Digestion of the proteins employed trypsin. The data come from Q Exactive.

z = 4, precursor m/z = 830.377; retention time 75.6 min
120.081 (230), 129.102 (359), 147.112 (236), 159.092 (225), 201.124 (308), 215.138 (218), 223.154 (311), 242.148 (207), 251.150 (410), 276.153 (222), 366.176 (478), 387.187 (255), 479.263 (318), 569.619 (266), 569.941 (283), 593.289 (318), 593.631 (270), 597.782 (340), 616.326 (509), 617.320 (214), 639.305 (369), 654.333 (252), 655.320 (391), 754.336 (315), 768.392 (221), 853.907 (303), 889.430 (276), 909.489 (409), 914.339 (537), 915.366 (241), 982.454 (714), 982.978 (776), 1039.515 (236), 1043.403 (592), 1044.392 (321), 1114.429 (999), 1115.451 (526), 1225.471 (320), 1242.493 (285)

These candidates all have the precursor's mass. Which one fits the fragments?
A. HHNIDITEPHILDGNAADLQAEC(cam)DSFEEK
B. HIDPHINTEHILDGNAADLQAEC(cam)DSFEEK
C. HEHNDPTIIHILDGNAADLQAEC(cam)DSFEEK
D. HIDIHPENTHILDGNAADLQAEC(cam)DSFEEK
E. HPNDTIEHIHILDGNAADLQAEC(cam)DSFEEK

D fits best. Match counts for b and y ions: 17 for A, 19 for B, 17 for C, 21 for D and 17 for E.

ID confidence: 0.99
Fragment assignments: 1114.43 = y(9), 982.45 = b(18)++, 1043.40 = y(8), 914.34 = y(7), 616.33 = b(5), 366.18 = b(3), 251.15 = b(2), 655.32 = b(18)+++, 639.31 = y(5), 129.10 = y(1)-H2O, 597.78 = b(10)++, 1225.47 = y(10)-NH3, 593.29 = b(16)+++, 479.26 = b(4), 754.34 = y(6), 223.15 = a(2), 853.91 = b(15)++, 1242.49 = y(10), 889.43 = b(16)++, 569.62 = b(15)+++, 387.19 = y(3)-H2O, 654.33 = b(11)++, 1039.52 = b(9)-H2O, 147.11 = y(1), 120.08 = imm(F), 276.15 = y(2), 768.39 = b(13)++, 242.15 = internal-LQ